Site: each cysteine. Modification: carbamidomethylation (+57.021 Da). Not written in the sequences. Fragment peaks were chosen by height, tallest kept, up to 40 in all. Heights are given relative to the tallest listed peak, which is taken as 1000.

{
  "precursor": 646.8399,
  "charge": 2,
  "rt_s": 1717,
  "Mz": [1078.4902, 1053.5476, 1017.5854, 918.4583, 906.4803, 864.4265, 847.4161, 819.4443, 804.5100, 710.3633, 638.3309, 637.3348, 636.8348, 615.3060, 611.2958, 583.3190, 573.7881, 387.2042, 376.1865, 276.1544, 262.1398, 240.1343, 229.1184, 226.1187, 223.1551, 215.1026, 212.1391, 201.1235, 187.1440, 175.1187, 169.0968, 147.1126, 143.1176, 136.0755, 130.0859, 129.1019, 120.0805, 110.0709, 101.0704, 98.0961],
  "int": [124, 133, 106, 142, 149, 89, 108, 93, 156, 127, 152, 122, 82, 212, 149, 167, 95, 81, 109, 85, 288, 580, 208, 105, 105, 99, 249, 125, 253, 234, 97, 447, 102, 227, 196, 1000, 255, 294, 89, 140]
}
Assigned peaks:
  98.0961 a1
  110.0709 immonium H
  120.0805 immonium F
  129.1019 y1-18
  130.0859 y1-17
  147.1126 y1
  201.1235 int(ID-28)
  212.1391 a2
  229.1184 int(ID)
  240.1343 b2
  262.1398 y2
  387.2042 b3
  573.7881 b10^2
  583.3190 y5
  611.2958 b5
  638.3309 precursor-17^2
  710.3633 b6
  819.4443 y7
  847.4161 b7
  906.4803 y8
  918.4583 b8
  1053.5476 y9
Peptide: [+26.0157]-VNFSHVHAIDK
Conf.: probable, 90%
Alternatives: none in contention
Mods: an acetaldehyde adduct on the N-terminus
Monoisotopic mass: 1291.6673 Da
Share of listed intensity explained: 68%
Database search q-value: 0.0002
Stretches of unproven order: V1-N2

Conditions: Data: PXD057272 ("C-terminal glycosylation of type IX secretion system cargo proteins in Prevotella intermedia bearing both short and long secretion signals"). The sample was prepared from Prevotella intermedia ATCC 25611 = DSM 20706. Sample conditions: strain: ATCC 25611; medium: brain-heart infusion and tryptic soy broth with hemin, vitamin K and cysteine; time: 24 h growth. Protease: trypsin. Which instrument? Orbitrap Fusion Lumos.